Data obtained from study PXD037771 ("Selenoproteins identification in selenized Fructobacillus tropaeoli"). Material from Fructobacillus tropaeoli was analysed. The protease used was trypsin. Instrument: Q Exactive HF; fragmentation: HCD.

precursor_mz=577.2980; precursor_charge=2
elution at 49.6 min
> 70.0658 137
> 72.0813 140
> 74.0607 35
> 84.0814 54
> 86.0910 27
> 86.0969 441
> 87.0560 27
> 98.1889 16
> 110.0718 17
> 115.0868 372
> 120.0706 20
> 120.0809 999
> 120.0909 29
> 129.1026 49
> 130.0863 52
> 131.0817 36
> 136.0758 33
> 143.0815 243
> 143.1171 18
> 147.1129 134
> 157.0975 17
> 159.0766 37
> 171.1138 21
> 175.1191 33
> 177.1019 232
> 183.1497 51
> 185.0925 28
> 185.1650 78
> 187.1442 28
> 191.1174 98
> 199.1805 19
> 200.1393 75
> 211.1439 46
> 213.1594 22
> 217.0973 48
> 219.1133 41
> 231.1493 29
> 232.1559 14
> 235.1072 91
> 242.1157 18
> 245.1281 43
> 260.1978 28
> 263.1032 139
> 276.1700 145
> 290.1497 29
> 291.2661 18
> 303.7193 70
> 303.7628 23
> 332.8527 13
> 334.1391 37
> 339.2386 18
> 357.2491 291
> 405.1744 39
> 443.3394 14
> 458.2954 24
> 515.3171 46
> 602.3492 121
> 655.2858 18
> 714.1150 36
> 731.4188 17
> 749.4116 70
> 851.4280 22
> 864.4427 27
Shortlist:
* AAFDFSGTPIK: 99%
Molecular formula: C54H80N12O16
Monoisotopic mass: 1152.5815 Da
Error: -0.1 ppm
Intensity explained: 74%
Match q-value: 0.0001
Neutral mass: 1152.581 Da
Peak assignments: 70.0658 (imm. P); 74.0607 (imm. T); 84.0814 (imm. K-NH3); 86.0969 (imm. L/I); 115.0868 (a2); 120.0809 (imm. F); 129.1026 (y1-H2O); 130.0863 (y1-NH3); 131.0817 (internal GT-CO); 143.0815 (b2); 147.1129 (y1); 159.0766 (internal GT); 183.1497 (internal PI-CO); 191.1174 (internal AF-CO); 211.1439 (internal PI); 217.0973 (internal FS-H2O); 219.1133 (internal AF); 235.1072 (internal FS); 260.1978 (y2); 263.1032 (internal FD); 290.1497 (b3); 334.1391 (internal AFD); 339.2386 (y3-H2O); 357.2491 (y3); 405.1744 (b4); 458.2954 (y4); 515.3171 (y5); 602.3492 (y6); 749.4116 (y7); 864.4427 (y8)